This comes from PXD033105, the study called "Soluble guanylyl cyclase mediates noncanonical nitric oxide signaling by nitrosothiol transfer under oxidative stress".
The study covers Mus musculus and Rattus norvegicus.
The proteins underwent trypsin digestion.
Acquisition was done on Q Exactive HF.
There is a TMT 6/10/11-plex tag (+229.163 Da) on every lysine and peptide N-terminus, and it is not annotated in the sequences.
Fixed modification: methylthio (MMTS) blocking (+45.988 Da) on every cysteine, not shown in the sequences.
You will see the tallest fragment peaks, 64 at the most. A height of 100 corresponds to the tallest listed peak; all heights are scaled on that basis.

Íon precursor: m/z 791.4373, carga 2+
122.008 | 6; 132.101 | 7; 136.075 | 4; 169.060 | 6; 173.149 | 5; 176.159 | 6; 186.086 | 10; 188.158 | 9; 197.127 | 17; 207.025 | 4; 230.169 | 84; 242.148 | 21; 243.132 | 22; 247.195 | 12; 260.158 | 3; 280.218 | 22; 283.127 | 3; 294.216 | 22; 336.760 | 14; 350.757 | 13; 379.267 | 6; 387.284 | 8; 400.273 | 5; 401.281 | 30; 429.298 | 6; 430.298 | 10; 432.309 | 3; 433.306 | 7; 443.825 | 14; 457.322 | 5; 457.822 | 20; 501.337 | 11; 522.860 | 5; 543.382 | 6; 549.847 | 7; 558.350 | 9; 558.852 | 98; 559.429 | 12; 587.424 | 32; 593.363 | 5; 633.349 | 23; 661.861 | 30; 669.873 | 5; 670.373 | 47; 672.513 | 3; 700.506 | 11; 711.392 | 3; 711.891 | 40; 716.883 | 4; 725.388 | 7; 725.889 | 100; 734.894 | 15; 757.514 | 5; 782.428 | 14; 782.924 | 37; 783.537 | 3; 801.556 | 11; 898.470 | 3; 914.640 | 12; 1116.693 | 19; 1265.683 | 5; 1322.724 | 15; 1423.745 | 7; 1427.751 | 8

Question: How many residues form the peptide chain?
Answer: 10 residues long.

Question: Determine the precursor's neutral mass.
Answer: By the relation M = (m/z − 1.00728) × 2, M is 1580.860 Da.

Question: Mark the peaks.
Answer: {"132.101": "y1 +L", "260.158": "y2 +Q", "587.424": "b1 +K", "700.506": "b2 +I", "801.556": "b3 +T", "914.640": "b4 +I", "501.337": "b5++ +S", "1116.693": "b6 +D", "558.852": "b6++", "1265.683": "b7 +C", "633.349": "b7++", "1322.724": "b8 +G", "661.861": "b8++", "725.889": "b9++ +Q", "242.148": "y2-H2O", "243.132": "y2-NH3", "783.537": "b3-H2O", "549.847": "b6-H2O++", "716.883": "b9-H2O++", "559.429": "a1", "672.513": "a2", "782.428": "precursor-H2O++", "782.924": "precursor-NH3++", "186.086": "GQ internal", "207.025": "CG internal", "230.169": "intact tag"}

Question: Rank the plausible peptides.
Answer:
1. KITISDCGQL, 0.99

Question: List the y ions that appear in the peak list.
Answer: y1 and y2.

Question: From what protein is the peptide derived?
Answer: Peptidyl-prolyl cis-trans isomerase A (Ppia, P17742, Mus musculus), residues 155 to 164 (other genes whose proteins hold it: 3).